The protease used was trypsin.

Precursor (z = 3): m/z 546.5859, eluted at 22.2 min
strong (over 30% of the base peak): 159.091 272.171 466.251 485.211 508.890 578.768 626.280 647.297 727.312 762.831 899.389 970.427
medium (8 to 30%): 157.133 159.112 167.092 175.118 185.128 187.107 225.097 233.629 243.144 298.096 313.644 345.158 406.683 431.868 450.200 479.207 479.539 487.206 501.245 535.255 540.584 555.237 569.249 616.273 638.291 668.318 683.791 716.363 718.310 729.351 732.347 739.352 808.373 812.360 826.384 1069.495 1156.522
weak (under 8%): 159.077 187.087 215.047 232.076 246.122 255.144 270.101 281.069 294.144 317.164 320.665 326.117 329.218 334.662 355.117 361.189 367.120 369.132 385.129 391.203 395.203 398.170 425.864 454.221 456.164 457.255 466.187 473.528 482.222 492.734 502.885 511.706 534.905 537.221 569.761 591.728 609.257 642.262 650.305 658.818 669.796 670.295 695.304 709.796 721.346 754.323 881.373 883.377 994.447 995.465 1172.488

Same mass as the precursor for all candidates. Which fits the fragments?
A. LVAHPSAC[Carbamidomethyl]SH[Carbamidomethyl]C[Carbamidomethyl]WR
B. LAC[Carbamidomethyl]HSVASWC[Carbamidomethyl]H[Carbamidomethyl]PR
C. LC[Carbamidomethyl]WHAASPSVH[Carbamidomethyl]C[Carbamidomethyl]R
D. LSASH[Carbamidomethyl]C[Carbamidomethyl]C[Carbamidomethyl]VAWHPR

B: LAC[Carbamidomethyl]HSVASWC[Carbamidomethyl]H[Carbamidomethyl]PR. Ion matches (b and y): 3 for A, 27 for B, 2 for C and 4 for D.

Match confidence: probable
Ion assignments:
  175.12 y1
  272.17 y2
  466.25 y3
  233.63 y3^2
  626.28 y4
  313.64 y4^2
  812.36 y5
  406.68 y5^2
  899.39 y6
  450.20 y6^2
  970.43 y7
  1069.50 y8
  535.26 y8^2
  1156.52 y9
  578.77 y9^2
  647.30 y10^2
  431.87 y10^3
  727.31 y11^2
  485.21 y11^3
  762.83 y12^2
  508.89 y12^3
  185.13 b2
  345.16 b3
  569.25 b5
  668.32 b6
  334.66 b6^2
  739.35 b7
  826.38 b8
  1172.49 b10
  683.79 b11^2
  255.14 y2-NH3
  609.26 y4-NH3
  398.17 y5-NH3^2
  881.37 y6-H2O
  569.76 y9-H2O^2
  638.29 y10-H2O^2
  718.31 y11-H2O^2
  754.32 y12-NH3^2
  650.31 b6-H2O
  721.35 b7-H2O
  808.37 b8-H2O
  994.45 b9-H2O
  157.13 a2
  317.16 a3
  540.58 precursor-H2O^3
  159.08 internal-AS
  159.11 internal-SV-CO
  187.11 internal-SV
  225.10 internal-HS
  232.08 internal-AC[Carbamidomethyl]
  270.10 internal-C[Carbamidomethyl]H-CO
  298.10 internal-C[Carbamidomethyl]H
  355.12 internal-C[Carbamidomethyl]H[Carbamidomethyl]
  367.12 internal-C[Carbamidomethyl]HS-H2O
  369.13 internal-AC[Carbamidomethyl]H
  385.13 internal-C[Carbamidomethyl]HS
  395.20 internal-HSVA
  456.16 internal-AC[Carbamidomethyl]HS
  159.09 imm. W